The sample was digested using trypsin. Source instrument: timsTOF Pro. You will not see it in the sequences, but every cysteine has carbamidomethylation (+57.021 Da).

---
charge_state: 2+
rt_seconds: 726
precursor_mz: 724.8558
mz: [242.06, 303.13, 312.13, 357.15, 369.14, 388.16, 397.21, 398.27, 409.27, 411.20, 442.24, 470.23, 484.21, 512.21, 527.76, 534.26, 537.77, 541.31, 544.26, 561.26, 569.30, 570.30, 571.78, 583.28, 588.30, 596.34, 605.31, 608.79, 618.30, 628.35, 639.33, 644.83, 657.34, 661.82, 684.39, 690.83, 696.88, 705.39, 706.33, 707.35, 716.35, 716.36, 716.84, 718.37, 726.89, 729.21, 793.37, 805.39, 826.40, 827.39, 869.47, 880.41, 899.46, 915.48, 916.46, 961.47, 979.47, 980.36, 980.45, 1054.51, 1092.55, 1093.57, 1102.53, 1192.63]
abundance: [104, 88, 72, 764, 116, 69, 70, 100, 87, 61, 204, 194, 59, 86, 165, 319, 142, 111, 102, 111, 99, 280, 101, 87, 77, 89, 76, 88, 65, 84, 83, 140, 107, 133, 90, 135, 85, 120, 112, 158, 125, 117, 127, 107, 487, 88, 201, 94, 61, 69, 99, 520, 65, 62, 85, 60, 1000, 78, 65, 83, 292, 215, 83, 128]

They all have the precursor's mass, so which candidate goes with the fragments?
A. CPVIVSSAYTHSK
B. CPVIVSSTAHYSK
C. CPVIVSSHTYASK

(B)

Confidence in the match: 0.99
Explained peaks: 397.21 is y3 | 534.26 is y4 | 605.31 is y5 | 706.33 is y6 | 793.37 is y7 | 880.41 is y8 | 979.47 is y9 | 1092.55 is y10 | 644.83 is y12²⁺ | 357.15 is b3 | 470.23 is b4 | 569.30 is b5 | 961.47 is y9-H2O | 537.77 is y10-H2O²⁺ | 826.40 is b8-H2O | 442.24 is a4 | 541.31 is a5 | 716.35 is prec-NH3²⁺ | 388.16 is internal HYS | 716.84 is prec-NH3²⁺ iso1